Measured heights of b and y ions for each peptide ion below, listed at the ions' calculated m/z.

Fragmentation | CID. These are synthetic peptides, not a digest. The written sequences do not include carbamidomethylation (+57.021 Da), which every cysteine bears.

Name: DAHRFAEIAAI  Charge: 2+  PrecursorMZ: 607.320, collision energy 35
203.139: 2 y2; 274.176: 2 y3; 387.260: 1 y4
414.193: 4 b7++; 470.735: 20 b8++; 480.231: 2 b4
506.254: 73 b9++; 514.288: 2 y9++; 516.303: 2 y5
541.773: 100 b10++; 549.806: 5 y10++; 587.340: 2 y6
698.337: 3 b6; 827.379: 6 b7; 890.509: 1 y8
940.464: 10 b8; 1011.501: 6 b9; 1082.538: 2 b10

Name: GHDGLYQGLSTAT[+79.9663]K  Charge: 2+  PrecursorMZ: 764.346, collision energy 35
310.115: 23 b3; 328.127: 7 y2; 367.136: 9 b4
379.178: 2 y7++; 386.175: 10 b7++; 399.164: 4 y3
443.208: 2 y8++; 471.227: 7 b9++; 480.220: 60 b5
500.212: 13 y4; 514.743: 2 b10++; 524.739: 3 y9++
565.267: 1 b11++; 581.281: 3 y10++; 587.244: 44 y5
600.786: 11 b12++; 609.792: 4 y11++; 643.283: 56 b6
667.305: 3 y12++; 691.293: 7 b13++; 700.328: 100 y6
735.835: 31 y13++; 757.349: 21 y7; 771.342: 19 b7
828.363: 10 b8; 885.408: 3 y8; 941.448: 63 b9
1028.480: 21 b10; 1048.471: 63 y9; 1129.527: 9 b11
1161.555: 9 y10; 1200.564: 24 b12; 1218.577: 36 y11
1333.604: 48 y12; 1381.578: 4 b13

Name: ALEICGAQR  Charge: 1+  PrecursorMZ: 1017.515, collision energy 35
314.171: 3 b3; 374.215: 3 y3; 427.255: 3 b4
431.236: 6 y4; 587.286: 2 b5; 591.267: 6 y5
644.307: 3 b6; 704.351: 100 y6; 715.344: 8 b7
833.393: 5 y7; 843.403: 7 b8; 946.477: 2 y8

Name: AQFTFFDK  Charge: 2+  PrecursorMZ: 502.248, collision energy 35
200.103: 27 b2; 262.140: 2 y2; 347.171: 8 b3
409.208: 3 y3; 448.219: 2 b4; 466.729: 5 y7++
556.277: 5 y4; 595.287: 1 b5; 657.324: 21 y5
742.356: 1 b6; 804.393: 100 y6; 857.383: 2 b7

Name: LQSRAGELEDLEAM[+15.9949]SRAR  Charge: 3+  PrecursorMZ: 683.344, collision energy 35
201.632: 1 y3++; 242.150: 3 b2; 243.145: 4 b4++
245.148: 2 y4++; 246.156: 4 y2; 354.185: 17 y6++
402.257: 1 y3; 418.706: 4 y7++; 428.238: 1 b8++
475.248: 100 y8++; 485.283: 7 b4; 489.289: 3 y4
492.759: 3 b9++; 532.761: 21 y9++; 550.273: 11 b10++
556.320: 5 b5; 597.283: 3 y10++; 606.815: 4 b11++
613.342: 4 b6; 636.325: 4 y5; 653.825: 27 y11++
671.336: 31 b12++; 706.854: 2 b13++; 707.362: 3 y6
718.346: 2 y12++; 742.384: 21 b7; 746.857: 8 y13++
782.375: 11 y14++; 836.404: 2 y7; 855.468: 7 b8
901.939: 16 b16++; 937.457: 25 b17++; 984.511: 20 b9
1099.538: 72 b10; 1212.622: 3 b11; 1341.664: 12 b12
1412.702: 1 b13

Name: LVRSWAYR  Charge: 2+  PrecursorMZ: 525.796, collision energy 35
175.119: 39 y1; 213.160: 11 b2; 228.650: 1 b4++
321.690: 20 b5++; 338.182: 8 y2; 341.669: 6 y5++
357.208: 2 b6++; 369.261: 23 b3; 409.219: 15 y3
419.720: 15 y6++; 438.740: 4 b7++; 456.293: 9 b4
469.254: 16 y7++; 595.299: 27 y4; 642.372: 17 b5
682.331: 94 y5; 713.409: 68 b6; 838.432: 1 y6
876.473: 100 b7